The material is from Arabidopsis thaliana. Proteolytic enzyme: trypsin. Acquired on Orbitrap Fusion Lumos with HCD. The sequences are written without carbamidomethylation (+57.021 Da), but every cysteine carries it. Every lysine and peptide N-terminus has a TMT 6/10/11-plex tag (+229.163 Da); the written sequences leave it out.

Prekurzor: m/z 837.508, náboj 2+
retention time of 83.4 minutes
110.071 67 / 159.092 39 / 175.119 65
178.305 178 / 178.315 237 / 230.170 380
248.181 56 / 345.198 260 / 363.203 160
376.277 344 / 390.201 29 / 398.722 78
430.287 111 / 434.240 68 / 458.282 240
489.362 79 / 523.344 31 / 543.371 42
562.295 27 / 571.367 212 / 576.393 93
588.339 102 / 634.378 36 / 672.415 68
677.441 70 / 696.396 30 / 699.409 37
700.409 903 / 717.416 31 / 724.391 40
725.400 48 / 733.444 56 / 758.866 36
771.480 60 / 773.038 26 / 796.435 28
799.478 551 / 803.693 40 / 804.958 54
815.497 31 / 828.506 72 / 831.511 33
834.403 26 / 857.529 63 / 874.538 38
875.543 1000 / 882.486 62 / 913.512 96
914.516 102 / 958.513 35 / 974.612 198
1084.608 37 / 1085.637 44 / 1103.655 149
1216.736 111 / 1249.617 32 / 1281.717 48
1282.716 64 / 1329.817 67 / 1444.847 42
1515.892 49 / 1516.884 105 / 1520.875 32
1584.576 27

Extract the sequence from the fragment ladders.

The 2+ precursor ion, m/z 837.508, has neutral mass 1673.001 Da.

The y series is read from the C-terminus and starts from water plus a proton (19.018):
y1 376.277: +357.259 = K(+229.16)
y2 489.362: +113.085 = L/I
y3 576.393: +87.031 = S
y4 677.441: +101.048 = T
y6 875.543: +198.102 = a gap that fits P + T (order open)
y7 974.612: +99.069 = V
y8 1103.655: +129.043 = E
y9 1216.736: +113.081 = L/I
y10 1329.817: +113.081 = L/I
How far from the last y ion to MH+? 344.19 = D with the terminal +229.16

In the b series, reading runs from the N-terminus and begins at a proton (1.007):
b1 345.198: +344.191 = D with the terminal +229.16
b2 458.282: +113.084 = L/I
b3 571.367: +113.085 = L/I
b4 700.409: +129.042 = E
b5 799.478: +99.069 = V

Putting the steps together: DLLEV[gap 198.102]TSLK. This is not a full sequence. Leu and Ile weigh the same, so both are written L.

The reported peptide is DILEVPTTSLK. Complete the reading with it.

198.102: PT, 198.100 by calculation
Total: 1673.002 Da calculated, 1673.001 Da from the precursor.

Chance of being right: 0.99
Peak identities: 875.54: y6, 700.41: b4, 799.48: b5, 230.17: whole tag, 376.28: y1, 345.20: b1, 458.28: b2, 571.37: b3, 974.61: y7, 1103.66: y8, 430.29: a2, 1216.74: y9, 576.39: y3, 489.36: y2, 828.51: precursor-H2O^2, 677.44: y4, 672.42: a4, 1329.82: y10, 857.53: y6-H2O, 771.48: a5, 1085.64: y8-H2O, 543.37: a3